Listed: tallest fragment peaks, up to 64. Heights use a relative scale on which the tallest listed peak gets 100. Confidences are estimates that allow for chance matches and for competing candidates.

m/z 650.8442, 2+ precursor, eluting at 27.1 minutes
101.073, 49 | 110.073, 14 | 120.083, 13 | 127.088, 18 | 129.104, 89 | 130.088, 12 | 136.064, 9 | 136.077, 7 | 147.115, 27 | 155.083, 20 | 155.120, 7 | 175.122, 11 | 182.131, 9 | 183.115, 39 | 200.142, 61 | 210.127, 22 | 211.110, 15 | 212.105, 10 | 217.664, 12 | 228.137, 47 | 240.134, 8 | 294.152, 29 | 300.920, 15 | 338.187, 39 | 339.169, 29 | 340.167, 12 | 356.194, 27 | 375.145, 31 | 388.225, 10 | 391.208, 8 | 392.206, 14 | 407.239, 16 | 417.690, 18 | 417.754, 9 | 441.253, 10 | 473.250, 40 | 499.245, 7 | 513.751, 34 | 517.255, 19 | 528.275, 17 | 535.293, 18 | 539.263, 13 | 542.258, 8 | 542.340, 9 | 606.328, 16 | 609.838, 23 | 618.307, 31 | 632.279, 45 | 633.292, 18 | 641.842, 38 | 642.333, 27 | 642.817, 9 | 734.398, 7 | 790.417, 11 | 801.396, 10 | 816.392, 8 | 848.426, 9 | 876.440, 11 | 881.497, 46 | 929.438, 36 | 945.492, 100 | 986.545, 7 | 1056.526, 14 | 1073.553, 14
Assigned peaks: a1 = 101.073 | y1-H2O = 129.104 | y1-NH3 = 130.088 | y1 = 147.115 | a2 = 200.142 | b2-H2O = 210.127 | b2-NH3 = 211.110 | internal PN = 212.105 | b2 = 228.137 | y2 = 294.152 | b3-H2O = 338.187 | b3-NH3 = 339.169 | internal QPN = 340.167 | b3 = 356.194 | y3 = 407.239 | y8-CH4SO 2+ = 441.253 | y8 2+ = 473.250 | y4 = 535.293 | internal PNQAQ = 539.263 | y5-CH4SO = 542.340 | y5 = 606.328 | p-H2O 2+ = 641.842 | p-NH3 2+ = 642.333 | y6 = 734.398 | y7 = 848.426 | b8-H2O = 876.440 | y8-CH4SO = 881.497 | y8 = 945.492 | y9-NH3 = 1056.526 | y9 = 1073.553
Possible identities:
* QVQPNQAQIM(+15.99)K	secure
Mods: oxidation on M10
Elemental formula: C54H93N17O18S
Theoretical neutral mass: 1299.6605 Da
Error: +10.2 ppm
Intensity explained: 61%
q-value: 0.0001
Organism: Leuconostoc gelidum
Neutral mass: 1299.674 Da

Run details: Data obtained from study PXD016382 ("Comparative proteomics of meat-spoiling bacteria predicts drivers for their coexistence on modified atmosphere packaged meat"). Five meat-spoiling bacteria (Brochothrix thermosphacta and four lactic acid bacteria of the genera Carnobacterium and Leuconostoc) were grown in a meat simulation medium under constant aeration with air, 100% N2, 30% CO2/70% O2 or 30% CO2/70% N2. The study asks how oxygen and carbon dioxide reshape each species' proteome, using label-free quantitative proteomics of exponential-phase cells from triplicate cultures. Protein digestion was performed with trypsin. Precursors were fragmented using HCD; instrument: Q Exactive HF-X.